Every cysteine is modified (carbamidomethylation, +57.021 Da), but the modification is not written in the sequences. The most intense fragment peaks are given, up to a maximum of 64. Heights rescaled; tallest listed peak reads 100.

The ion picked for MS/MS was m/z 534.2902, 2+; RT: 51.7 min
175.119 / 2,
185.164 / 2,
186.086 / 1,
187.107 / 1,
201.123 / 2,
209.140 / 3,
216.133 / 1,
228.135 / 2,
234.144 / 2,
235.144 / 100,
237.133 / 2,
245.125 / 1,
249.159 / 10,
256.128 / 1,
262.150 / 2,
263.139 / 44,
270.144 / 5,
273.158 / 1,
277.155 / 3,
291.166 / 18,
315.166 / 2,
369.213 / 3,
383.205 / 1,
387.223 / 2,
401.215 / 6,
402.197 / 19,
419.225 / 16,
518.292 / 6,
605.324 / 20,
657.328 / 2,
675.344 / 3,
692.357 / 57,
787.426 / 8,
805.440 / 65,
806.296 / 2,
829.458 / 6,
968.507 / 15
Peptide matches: {"VYLSSVQGSK": "99%"}
Modifications: none; Formula: C47H78N12O16; From protein: Uncharacterized protein PA1579 (PA1579, Q9I3D8); Precursor neutral mass: 1066.566 Da
Peaks accounted for: QG internal 186.086, SV internal 187.107, LS internal 201.123, y2-H2O 216.133, VQ internal 228.135, y2 234.144, a2 235.144, b2-H2O 245.125, YL-CO internal 249.159, b2 263.139, y3-H2O 273.158, YL internal 277.155, y3 291.166, SVQ internal 315.166, LSSV internal 387.223, y4-H2O 401.215, y4-NH3 402.197, y4 419.225, y5 518.292, y6 605.324, y7 692.357, y8-H2O 787.426, y8 805.440, y9 968.507

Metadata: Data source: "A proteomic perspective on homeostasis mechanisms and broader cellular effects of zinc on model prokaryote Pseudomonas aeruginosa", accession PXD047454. The sample was prepared from Pseudomonas aeruginosa PAO1. Sample details: material: cells; medium: M9 minimal medium; time: 16 h (mid-log phase). Enzyme used for proteolysis: trypsin. Run on Q Exactive.